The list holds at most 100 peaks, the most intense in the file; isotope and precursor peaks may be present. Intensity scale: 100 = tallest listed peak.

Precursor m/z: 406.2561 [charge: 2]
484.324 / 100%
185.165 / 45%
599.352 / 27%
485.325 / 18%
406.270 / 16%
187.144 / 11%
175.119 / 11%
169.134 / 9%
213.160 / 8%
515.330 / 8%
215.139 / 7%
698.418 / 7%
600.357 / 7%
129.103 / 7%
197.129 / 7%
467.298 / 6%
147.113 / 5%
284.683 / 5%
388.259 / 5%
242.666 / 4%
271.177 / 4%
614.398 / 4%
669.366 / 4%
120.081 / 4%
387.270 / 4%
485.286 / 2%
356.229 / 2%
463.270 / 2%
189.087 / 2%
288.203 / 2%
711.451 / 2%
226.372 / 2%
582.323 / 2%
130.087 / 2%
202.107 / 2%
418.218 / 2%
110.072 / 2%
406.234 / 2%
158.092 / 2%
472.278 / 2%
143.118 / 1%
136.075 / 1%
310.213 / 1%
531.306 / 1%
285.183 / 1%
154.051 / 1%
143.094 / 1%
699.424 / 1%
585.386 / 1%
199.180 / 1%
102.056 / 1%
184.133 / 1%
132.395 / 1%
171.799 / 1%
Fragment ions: 175.119 y1, 288.203 y2, 387.270 y3, 484.324 y4, 242.666 y4++, 599.352 y5, 698.418 y6, 213.160 b2, 158.092 y1-NH3, 271.177 y2-NH3, 467.298 y4-NH3, 582.323 y5-NH3, 185.165 a2, 169.134 internal-PV-CO, 197.129 internal-PV, 310.213 internal-PVL, 485.325 y4 iso1, 600.357 y5 iso1, 699.424 y6 iso1
Best match: LVDPVLR [99%]
PTMs: none
Theoretical neutral mass: 810.4963 Da
Cleavages seen: 6 of 6
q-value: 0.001
Protein's organism: Mus musculus
Observed mass: 810.498 Da
Residues the ladder does not order: none

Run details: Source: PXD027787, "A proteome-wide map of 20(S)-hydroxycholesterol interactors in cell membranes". Material from Mus musculus was analysed. Biotinylated probe pulldowns from NIH3T3 cell lysates; on-bead reduction, alkylation and trypsin digestion; C18 stage-tip desalting; TMT6/TMT10 labelling or label-free; Orbitrap Eclipse with real-time search and Q Exactive HF. Experimental condition: strain: NIH3T3; material: cell lysate; extract: biotinylated 20(S)-hydroxycholesterol probe pulldown. Digest: trypsin. Fragmentation used: HCD.